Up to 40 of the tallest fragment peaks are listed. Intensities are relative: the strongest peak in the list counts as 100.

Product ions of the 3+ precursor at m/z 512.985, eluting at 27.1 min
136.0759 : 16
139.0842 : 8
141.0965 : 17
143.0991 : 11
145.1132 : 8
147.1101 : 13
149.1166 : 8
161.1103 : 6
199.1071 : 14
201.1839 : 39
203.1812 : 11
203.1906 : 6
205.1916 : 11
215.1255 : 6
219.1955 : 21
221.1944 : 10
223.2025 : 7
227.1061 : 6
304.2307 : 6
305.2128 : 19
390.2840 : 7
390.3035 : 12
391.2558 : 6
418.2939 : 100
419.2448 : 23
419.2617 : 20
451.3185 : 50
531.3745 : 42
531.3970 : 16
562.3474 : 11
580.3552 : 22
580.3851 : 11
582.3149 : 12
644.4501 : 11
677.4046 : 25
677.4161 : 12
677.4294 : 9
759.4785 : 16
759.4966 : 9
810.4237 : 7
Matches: {"[+304.2054]-LLLDTPEK[+304.2054]": "firm"}
Modifications: an iTRAQ 8-plex tag on the N-terminus and an iTRAQ 8-plex tag on K8; Theoretical neutral mass: 1535.9384 Da; Bonds covered: 7 of 7; Protein: glycogen phosphorylase (TEU_05825, A0A097QTT7); Position in protein: 59-66; Organism: Thermococcus eurythermalis; Precursor neutral mass: 1535.933 Da; Residues whose order the peaks leave open: none
Marked peaks: b1 418.2939; y1 451.3185; b2 531.3745; y2 580.3552; tag ion 305.2128; int. TP 199.1071; a1 390.3035; y3 677.4161; y2-H2O 562.3474; b3 644.4501; b4 759.4966

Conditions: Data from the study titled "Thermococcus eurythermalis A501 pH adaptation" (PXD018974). In terms of species, the sample is from Thermococcus eurythermalis. Sample conditions: strain: A501; material: cells; medium: Thermococcales rich medium; time: mid-exponential phase; mixed conditions: pH 4, pH 7 (control), pH 9; genome: CP008887-CP008888. The protein sample was treated with trypsin for digestion. Mass spectrometer: TripleTOF 5600.